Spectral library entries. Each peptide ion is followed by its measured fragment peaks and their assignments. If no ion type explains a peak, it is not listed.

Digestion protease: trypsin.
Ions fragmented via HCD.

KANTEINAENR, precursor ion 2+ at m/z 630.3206
101.106: 10 = a1
175.118: 14 = y1
200.139: 28 = b2
201.086: 21 = internal-AE
228.134: 9 = internal-IN
289.160: 30 = y2
297.158: 18 = b3-NH3
314.181: 12 = b3
418.205: 13 = y3
603.280: 44 = y5
621.806: 72 = p-NH3++
716.367: 53 = y6
845.407: 59 = y7
946.449: 48 = y8
1060.494: 92 = y9
1131.531: 100 = y10
Confidence in the match: almost certain

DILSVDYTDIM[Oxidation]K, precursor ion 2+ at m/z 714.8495
129.102: 7 = y1-H2O
136.075: 11 = imm Y
147.113: 8 = y1
201.123: 100 = a2
229.117: 82 = b2
294.146: 13 = y2
342.199: 11 = b3
407.226: 13 = y3
411.225: 24 = b4-H2O
429.241: 10 = b4
522.263: 10 = y4
786.368: 14 = y6
901.388: 46 = y7
1000.460: 23 = y8
1023.497: 25 = y9-CH4SO
1087.500: 35 = y9
1200.584: 18 = y10
Confidence in the match: almost certain